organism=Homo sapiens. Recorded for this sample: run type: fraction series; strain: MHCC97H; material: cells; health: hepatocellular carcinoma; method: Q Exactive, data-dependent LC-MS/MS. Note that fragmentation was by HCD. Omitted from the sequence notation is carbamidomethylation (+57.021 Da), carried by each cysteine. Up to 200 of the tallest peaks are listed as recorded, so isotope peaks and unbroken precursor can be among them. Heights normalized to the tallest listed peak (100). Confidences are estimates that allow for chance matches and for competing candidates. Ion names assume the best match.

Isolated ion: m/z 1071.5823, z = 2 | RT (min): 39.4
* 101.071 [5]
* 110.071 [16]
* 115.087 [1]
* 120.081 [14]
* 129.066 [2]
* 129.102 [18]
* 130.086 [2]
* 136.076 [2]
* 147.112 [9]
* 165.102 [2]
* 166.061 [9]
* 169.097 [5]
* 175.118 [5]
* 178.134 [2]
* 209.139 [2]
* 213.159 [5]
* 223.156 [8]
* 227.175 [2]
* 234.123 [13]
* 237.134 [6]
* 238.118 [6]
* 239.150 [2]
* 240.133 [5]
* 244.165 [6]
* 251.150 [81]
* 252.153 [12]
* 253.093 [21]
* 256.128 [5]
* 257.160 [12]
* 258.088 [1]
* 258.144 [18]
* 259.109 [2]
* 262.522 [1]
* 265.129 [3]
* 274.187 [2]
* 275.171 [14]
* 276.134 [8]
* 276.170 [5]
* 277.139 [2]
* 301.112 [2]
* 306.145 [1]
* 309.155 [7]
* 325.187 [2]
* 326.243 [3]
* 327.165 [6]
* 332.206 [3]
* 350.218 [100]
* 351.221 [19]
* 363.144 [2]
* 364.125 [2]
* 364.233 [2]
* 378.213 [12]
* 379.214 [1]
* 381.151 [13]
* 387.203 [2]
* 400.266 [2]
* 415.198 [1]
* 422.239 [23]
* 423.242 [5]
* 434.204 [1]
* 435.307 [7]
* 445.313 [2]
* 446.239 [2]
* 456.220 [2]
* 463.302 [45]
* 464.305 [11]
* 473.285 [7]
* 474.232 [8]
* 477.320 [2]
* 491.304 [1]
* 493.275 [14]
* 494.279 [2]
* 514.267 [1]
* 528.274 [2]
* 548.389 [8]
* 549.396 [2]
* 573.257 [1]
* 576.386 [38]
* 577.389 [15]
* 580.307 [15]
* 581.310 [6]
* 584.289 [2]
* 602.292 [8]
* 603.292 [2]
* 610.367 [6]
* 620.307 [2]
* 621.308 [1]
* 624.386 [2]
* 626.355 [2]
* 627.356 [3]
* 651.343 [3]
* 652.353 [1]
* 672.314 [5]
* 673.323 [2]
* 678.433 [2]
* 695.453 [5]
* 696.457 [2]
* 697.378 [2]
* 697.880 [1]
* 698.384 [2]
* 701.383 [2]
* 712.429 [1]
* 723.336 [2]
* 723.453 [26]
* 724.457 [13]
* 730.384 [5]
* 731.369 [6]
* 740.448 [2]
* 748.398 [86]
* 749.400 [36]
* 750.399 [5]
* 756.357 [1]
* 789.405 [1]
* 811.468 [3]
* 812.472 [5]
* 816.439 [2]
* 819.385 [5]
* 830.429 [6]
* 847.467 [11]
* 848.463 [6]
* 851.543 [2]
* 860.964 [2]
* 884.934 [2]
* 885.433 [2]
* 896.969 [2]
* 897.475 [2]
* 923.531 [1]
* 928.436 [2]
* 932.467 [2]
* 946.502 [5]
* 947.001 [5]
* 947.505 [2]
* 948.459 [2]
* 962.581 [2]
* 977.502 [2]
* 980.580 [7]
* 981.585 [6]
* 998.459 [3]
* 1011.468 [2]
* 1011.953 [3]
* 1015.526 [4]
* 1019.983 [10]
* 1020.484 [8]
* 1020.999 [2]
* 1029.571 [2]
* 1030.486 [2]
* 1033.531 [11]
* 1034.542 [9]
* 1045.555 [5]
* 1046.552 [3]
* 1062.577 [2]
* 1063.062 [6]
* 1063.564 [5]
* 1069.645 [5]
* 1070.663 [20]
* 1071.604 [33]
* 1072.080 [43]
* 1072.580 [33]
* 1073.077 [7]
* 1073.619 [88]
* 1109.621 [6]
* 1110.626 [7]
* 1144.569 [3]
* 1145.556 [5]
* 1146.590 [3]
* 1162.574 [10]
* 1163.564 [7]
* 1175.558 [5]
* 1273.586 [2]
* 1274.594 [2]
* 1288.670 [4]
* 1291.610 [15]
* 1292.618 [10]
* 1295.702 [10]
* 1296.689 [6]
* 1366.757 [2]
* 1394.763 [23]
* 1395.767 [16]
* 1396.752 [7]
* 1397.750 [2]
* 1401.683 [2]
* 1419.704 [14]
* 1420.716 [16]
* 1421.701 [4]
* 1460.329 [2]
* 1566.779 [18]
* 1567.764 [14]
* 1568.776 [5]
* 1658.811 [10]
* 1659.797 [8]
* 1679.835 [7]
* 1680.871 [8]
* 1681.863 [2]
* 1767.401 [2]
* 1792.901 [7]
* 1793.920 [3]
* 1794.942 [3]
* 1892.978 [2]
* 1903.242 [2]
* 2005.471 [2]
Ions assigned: 101.071 -> Imm-Q; 110.071 -> Imm-H; 120.081 -> Imm-F; 129.102 -> y1-H2O; 130.086 -> y1-NH3; 147.112 -> y1; 169.097 -> internal PA; 209.139 -> internal HV-CO; 213.159 -> internal VL; 223.156 -> a2; 227.175 -> internal LL; 237.134 -> internal HV; 238.118 -> internal PAS-H2O; 251.150 -> b2; 252.153 -> b2 13C; 256.128 -> internal PAS; 257.160 -> y2-H2O; 258.144 -> y2-NH3; 275.171 -> y2; 276.134 -> internal FQ; 276.170 -> internal FK; 277.139 -> internal FQ 13C; 306.145 -> internal SAF; 326.243 -> internal VLL; 327.165 -> internal PASA; 332.206 -> b3-H2O; 350.218 -> b3; 351.221 -> b3 13C; 422.239 -> y3; 423.242 -> y3 13C; 434.204 -> internal SAFQ; 435.307 -> a4; 463.302 -> b4; 464.305 -> b4 13C; 474.232 -> internal PASAF; 493.275 -> y4; 494.279 -> y4 13C; 548.389 -> a5; 549.396 -> a5 13C; 576.386 -> b5; 577.389 -> b5 13C; 580.307 -> y5; 581.310 -> y5 13C; 602.292 -> internal PASAFQ; 603.292 -> internal PASAFQ 13C; 651.343 -> y6; 652.353 -> y6 13C; 723.453 -> b6; 724.457 -> b6 13C; 730.384 -> y7-H2O; 731.369 -> y7-NH3; 748.398 -> y7; 749.400 -> y7 13C; 750.399 -> y7 13C2; 816.439 -> b15-H2O++; 847.467 -> y8; 851.543 -> b7; 860.964 -> b16++; 896.969 -> y16++; 897.475 -> y16++ 13C; 946.502 -> y17++; 947.001 -> y17++ 13C; 947.505 -> y17++ 13C2; 962.581 -> b8-H2O; 1015.526 -> y10-H2O; 1033.531 -> y10; 1034.542 -> y10 13C; 1062.577 -> parent-H2O++; 1063.062 -> parent-NH3++; 1063.564 -> parent-NH3++ 13C; 1109.621 -> b9; 1110.626 -> b9 13C; 1144.569 -> y11-H2O; 1162.574 -> y11; 1274.594 -> y12-NH3; 1291.610 -> y12; 1292.618 -> y12 13C; 1295.702 -> b11; 1394.763 -> b12; 1395.767 -> b12 13C; 1401.683 -> y13-H2O; 1419.704 -> y13; 1420.716 -> y13 13C; 1566.779 -> y14
Proposed peptides:
1. LHVLLFKEEGEVPASAFQK	99%
Calculated mass: 2141.1521 Da | Explained intensity: 61% | Backbone bonds with an ion: 16 of 18 | Protein match: Caveolae-associated protein 3 (CAVIN3, Q969G5) | Position in protein: 122-140 | Observed mass: 2141.150 Da | Stretches of unproven order: L1-H2, G10-E11